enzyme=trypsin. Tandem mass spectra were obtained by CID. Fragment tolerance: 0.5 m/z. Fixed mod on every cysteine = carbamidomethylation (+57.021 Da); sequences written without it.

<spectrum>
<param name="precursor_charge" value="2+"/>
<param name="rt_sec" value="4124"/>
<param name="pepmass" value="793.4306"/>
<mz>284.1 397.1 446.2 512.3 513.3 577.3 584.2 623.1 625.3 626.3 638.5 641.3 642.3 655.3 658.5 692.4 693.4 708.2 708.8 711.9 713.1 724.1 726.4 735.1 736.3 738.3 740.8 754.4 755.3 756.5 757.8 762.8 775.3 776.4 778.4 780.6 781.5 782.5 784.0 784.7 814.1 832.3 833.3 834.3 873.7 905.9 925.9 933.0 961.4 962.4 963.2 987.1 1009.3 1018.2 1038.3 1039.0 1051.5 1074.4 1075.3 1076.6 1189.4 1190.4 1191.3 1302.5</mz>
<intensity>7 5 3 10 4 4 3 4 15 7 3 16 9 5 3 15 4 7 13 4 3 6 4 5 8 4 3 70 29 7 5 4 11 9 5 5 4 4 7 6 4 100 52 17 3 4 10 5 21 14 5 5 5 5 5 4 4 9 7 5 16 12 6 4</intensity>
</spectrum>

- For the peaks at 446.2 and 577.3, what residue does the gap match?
  Gap of 131.1 observed, consistent with residue mass 131.0 for methionine (M).

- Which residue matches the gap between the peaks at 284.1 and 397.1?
  The residue matching the gap of 113.0 is leucine or isoleucine (L/I), residue mass 113.1.

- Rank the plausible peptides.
  - AVLIDLEPGTMDALK (99%)

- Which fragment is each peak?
  b3 (284.1); b4 (397.1); y4 (446.2); b5 (512.3); b5 isotope (513.3); y5 (577.3); b6 (625.3); b6 isotope (626.3); y13++ (708.8); b7-H2O (736.3); b7 (754.4); b7 isotope (755.3); y8 (832.3); y8 isotope (833.3); y9 (961.4); y9 isotope (962.4); y10 (1074.4); y10 isotope (1075.3); y11 (1189.4); y11 isotope (1190.4); y12 (1302.5)

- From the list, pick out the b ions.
  b3, b4, b5, b6 and b7.

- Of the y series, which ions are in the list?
  y4, y5, y8, y9, y10, y11, y12 and y13.

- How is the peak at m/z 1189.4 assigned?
  At m/z 1189.4: y11, corresponding to the last 11 residues (DLEPGTMDALK), charge 1+.